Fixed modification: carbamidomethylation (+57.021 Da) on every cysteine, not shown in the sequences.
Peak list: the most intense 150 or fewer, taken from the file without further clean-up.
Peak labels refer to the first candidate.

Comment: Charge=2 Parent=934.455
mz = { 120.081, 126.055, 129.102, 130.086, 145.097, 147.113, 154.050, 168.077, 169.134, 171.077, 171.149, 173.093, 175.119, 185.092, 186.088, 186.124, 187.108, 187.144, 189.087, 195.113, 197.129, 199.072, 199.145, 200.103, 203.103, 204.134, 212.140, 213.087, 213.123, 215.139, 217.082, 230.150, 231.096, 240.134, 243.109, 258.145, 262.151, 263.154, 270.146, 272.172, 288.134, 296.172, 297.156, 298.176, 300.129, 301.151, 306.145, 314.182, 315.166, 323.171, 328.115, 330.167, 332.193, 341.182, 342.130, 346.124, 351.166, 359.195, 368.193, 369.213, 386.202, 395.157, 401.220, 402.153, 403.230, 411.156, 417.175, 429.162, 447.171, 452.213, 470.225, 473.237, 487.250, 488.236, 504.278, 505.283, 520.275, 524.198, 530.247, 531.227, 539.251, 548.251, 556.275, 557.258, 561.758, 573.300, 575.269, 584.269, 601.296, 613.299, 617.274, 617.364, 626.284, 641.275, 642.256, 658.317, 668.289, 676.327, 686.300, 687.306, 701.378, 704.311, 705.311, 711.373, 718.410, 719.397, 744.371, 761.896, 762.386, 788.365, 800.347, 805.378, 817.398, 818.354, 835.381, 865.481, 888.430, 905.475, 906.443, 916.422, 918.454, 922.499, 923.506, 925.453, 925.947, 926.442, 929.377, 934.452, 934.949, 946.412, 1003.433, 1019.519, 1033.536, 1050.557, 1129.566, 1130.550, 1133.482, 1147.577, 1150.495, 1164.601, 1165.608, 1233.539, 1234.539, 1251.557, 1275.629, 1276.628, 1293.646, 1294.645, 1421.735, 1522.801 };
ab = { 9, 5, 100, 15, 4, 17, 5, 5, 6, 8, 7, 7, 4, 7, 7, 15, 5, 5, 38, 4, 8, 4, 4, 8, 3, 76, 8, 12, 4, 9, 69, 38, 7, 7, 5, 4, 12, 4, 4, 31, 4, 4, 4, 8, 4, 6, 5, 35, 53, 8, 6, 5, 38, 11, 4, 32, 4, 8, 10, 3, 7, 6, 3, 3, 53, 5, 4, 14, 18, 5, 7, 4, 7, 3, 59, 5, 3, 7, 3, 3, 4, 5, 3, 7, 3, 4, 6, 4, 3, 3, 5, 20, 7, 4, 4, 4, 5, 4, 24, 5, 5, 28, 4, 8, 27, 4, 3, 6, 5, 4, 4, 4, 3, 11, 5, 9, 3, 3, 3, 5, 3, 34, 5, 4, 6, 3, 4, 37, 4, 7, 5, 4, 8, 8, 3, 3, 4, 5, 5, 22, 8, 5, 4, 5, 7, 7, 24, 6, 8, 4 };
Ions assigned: y1 +K 147.11; y2 +G 204.13; y3 +Q 332.19; y4 +A 403.23; y5 +T 504.28; y6 +L 617.36; y7 +T 718.41; y8 +F 865.48; y9 +G 922.50; y10 +Q 1050.56; y11 +N 1164.60; y12 +E 1293.65; y13 +K 1421.74; y13++ 711.37; y14 +T 1522.80; y14++ 761.90; b2 +SE 217.08; b3 +E 346.12; b4 +T 447.17; b5 +K 575.27; b6 +E 704.31; b7 +N 818.35; b8 +Q 946.41; b9 +G 1003.43; b10 +F 1150.50; b11 +T 1251.56; b11++ 626.28; y1-H2O 129.10; y1-NH3 130.09; y2-H2O 186.12; y2-NH3 187.11; y3-H2O 314.18; y3-NH3 315.17; y4-NH3 386.20; y5-NH3 487.25; y7-NH3 701.38; y9-NH3 905.48; y10-NH3 1033.54; y11-NH3 1147.58; y12-H2O 1275.63; y12-NH3 1276.63; b2-H2O 199.07; b3-H2O 328.12; b4-H2O 429.16; b5-H2O 557.26; b6-H2O 686.30; b7-H2O 800.35; b8-NH3 929.38; b10-NH3 1133.48; b11-H2O 1233.54; b11-H2O++ 617.27; a2 189.09; precursor-H2O++ 925.45; precursor-NH3++ 925.95; precursor++ 934.45; internal TA-CO 145.10; internal TA 173.09; internal QG 186.09; internal TL-CO 187.14; internal TL-H2O 197.13; internal AQ 200.10; internal ET-CO 203.10; internal TK-H2O 212.14; internal ET-H2O 213.09; internal TL 215.14; internal TK 230.15; internal ET 231.10; internal KE-H2O 240.13; internal NQ 243.11; internal KE 258.15; internal GFT-H2O 288.13; internal NQG 300.13; internal TAQ 301.15; internal GFT 306.15; internal ETK-H2O 341.18; internal ETK 359.20; internal TKEN 473.24; internal EETK 488.24; imm(F) 120.08; y5 M+1 505.28; b6-H2O M+1 687.31; b6 M+1 705.31; y9 M+1 923.51; precursor-NH3++ M+1 926.44; precursor++ M+1 934.95; y11 M+1 1165.61; b11-H2O M+1 1234.54; y12 M+1 1294.65
Best match: SEETKENQGFTLTAQGK
How sure: 99%
Monoisotopic mass: 1866.8959 Da
Share of listed intensity explained: 80%
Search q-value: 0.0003
Order not shown by the fragments: S1-E2

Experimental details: enzyme=trypsin. Spectra from Q Exactive, fragmentation method HCD.